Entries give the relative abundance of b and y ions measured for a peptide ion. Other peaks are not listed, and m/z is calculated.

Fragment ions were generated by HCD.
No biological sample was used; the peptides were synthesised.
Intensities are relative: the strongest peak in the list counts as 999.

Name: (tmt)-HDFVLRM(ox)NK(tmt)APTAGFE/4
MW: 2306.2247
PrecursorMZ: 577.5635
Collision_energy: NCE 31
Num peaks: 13
148.060 310 y1
295.129 126 y2
352.150 23 y3
364.700 11 b4++
423.187 11 y4
482.256 34 b2
539.310 34 b9+++
562.989 241 b10+++
621.288 34 y6
629.022 161 b12+++
652.701 218 b13+++
671.708 999 b14+++
720.731 321 b15+++

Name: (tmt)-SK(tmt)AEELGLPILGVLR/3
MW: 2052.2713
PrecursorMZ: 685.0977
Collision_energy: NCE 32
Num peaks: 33
175.119 140 y1
288.203 10 y2
317.202 20 b1
337.734 40 b2++
373.252 40 b3++
384.261 130 y7++
437.774 200 b4++
440.803 10 y8++
444.293 60 y4
502.295 320 b5++
557.377 90 y5
558.837 290 b6++
587.348 579 b7++
643.890 999 b8++
670.461 60 y6
692.416 50 b9++
748.958 180 b10++
767.514 639 y7
805.500 80 b11++
834.011 180 b12++
869.045 30 y14++
874.540 10 b4
880.598 40 y8
883.545 90 b13++
937.619 180 y9
940.087 60 b14++
1003.582 20 b5
1050.703 90 y10
1173.688 40 b7
1179.746 60 y11
1286.772 90 b8
1308.789 10 y12
1379.826 10 y13

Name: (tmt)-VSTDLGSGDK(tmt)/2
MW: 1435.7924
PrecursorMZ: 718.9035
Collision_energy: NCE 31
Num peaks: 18
329.239 509 b1
376.276 999 y1
416.271 160 b2
491.303 30 y2
517.318 80 b3
548.324 110 y3
632.345 999 b4
635.356 110 y4
692.378 360 y5
745.429 260 b5
802.451 100 b6
805.462 759 y6
889.483 80 b7
920.489 140 y7
946.504 30 b8
1021.536 150 y8
1061.531 669 b9
1108.568 619 y9

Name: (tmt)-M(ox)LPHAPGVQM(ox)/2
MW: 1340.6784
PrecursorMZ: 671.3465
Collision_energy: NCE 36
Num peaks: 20
166.053 220 y1
294.112 340 y2
377.206 330 b1
393.180 70 y3
398.223 519 b5++
446.749 50 b6++
450.202 20 y4
475.260 470 b7++
483.247 589 y9++
490.290 609 b2
524.794 270 b8++
547.254 999 y5
587.342 50 b3
588.823 130 b9++
618.292 160 y6
724.401 589 b4
795.438 519 b5
852.403 20 y8
949.513 30 b7
1048.581 30 b8

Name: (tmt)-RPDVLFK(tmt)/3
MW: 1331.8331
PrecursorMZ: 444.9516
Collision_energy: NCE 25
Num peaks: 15
193.639 20 b1++
262.176 30 y2++
299.679 999 b3++
349.213 90 b4++
376.276 120 y1
386.271 20 b1
405.755 90 b5++
479.290 40 b6++
523.344 260 y2
598.351 20 b3
636.428 120 y3
697.419 10 b4
735.497 360 y4
810.503 10 b5
947.576 20 y6

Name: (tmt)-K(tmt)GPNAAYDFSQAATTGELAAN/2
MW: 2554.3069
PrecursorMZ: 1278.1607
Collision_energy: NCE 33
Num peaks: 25
133.061 60 y1
204.098 70 y2
388.219 30 y4
587.428 180 b1
644.450 80 b2
755.409 230 b10++
819.438 639 b11++
854.957 869 b12++
890.475 999 b13++
926.582 120 b5
940.999 519 b14++
991.523 200 b15++
997.620 190 b6
1020.034 180 b16++
1084.555 909 b17++
1141.097 529 b18++
1160.683 130 b7
1176.615 340 b19++
1212.134 120 b20++
1275.710 390 b8
1422.778 130 b9
1509.810 60 b10
1637.869 100 b11
1708.906 90 b12
1779.943 50 b13

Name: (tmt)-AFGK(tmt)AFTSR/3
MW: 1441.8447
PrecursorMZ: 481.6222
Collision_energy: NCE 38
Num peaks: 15
175.119 500 y1
262.151 49 y2
301.207 158 b1
363.199 24 y3
431.781 207 b4++
448.276 61 b2
467.300 999 b5++
498.295 134 y7++
505.297 37 b3
510.267 49 y4
540.834 353 b6++
571.830 219 y8++
581.304 49 y5
591.358 219 b7++
995.584 24 y7

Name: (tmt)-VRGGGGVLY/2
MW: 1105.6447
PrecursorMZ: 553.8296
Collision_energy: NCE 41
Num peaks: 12
182.081 505 y1
295.165 213 y2
328.706 34 b5++
329.239 135 b1
357.216 595 b6++
406.751 483 b7++
463.293 168 b8++
485.340 90 b2
656.404 56 b5
713.426 808 b6
812.494 999 b7
925.578 112 b8

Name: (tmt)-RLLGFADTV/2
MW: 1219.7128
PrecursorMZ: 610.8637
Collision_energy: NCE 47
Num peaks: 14
118.086 320 y1
219.134 410 y2
335.234 509 b4++
386.271 529 b1
408.768 390 b5++
444.287 240 b6++
499.355 150 b2
501.800 999 b7++
552.324 20 b8++
612.439 80 b3
669.461 350 b4
816.529 240 b5
887.566 80 b6
1002.593 200 b7

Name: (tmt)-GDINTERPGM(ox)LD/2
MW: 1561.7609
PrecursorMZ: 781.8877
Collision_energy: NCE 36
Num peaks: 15
247.129 80 y2
287.192 120 b1
402.219 999 b2
508.272 519 b7++
515.303 180 b3
548.238 120 y5
585.309 40 b9++
629.346 220 b4
658.827 60 b10++
704.340 40 y6
730.393 180 b5
859.436 320 b6
1015.537 60 b7
1048.473 20 y9
1161.557 40 y10

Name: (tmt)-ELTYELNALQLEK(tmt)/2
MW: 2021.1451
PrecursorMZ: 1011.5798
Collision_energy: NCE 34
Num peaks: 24
359.213 909 b1
376.276 999 y1
472.297 679 b2
505.318 589 y2
573.345 669 b3
618.402 569 y3
736.408 350 b4
746.461 500 y4
859.545 370 y5
865.450 769 b5
930.582 290 y6
978.535 390 b6
1044.625 350 y7
1092.578 280 b7
1157.709 250 y8
1163.615 320 b8
1276.699 190 b9
1286.752 150 y9
1404.757 120 b10
1449.815 110 y10
1517.841 40 b11
1550.863 90 y11
1646.884 50 b12
1663.947 40 y12